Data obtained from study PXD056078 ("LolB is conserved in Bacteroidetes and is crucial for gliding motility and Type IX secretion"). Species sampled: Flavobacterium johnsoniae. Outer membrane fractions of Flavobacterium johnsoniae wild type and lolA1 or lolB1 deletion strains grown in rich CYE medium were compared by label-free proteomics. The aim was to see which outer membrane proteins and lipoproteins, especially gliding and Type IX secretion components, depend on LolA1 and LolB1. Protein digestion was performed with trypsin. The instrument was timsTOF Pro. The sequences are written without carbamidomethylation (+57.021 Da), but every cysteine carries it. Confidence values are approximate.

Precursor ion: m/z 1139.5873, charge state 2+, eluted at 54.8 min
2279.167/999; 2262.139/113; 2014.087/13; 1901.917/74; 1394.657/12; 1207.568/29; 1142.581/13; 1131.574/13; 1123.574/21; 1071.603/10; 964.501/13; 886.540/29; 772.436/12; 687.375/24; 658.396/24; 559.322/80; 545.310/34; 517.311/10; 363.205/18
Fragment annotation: 363.205: y3 +TSR, 559.322: y5 +PV, 687.375: y6 +Q, 964.501: y8 +NY, 1207.568: y10 +NE, 545.310: b5, 658.396: b6 +L, 772.436: b7 +N, 1071.603: b9 +LW
Putative IDs:
* IGFQVLNLWNENYQPVTSR: probable
Mass error: +2.6 ppm; Cleavages seen: 8 of 18; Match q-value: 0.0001; Protein match: Iron complex outermembrane recepter protein (SAMN05444388_10372, A0A1M5KGD8); Protein's organism: Flavobacterium johnsoniae; Observed mass: 2277.160 Da; Order not shown by the fragments: I1-V5, L8-W9, N10-E11, N12-Y13, P15-V16, T17-R19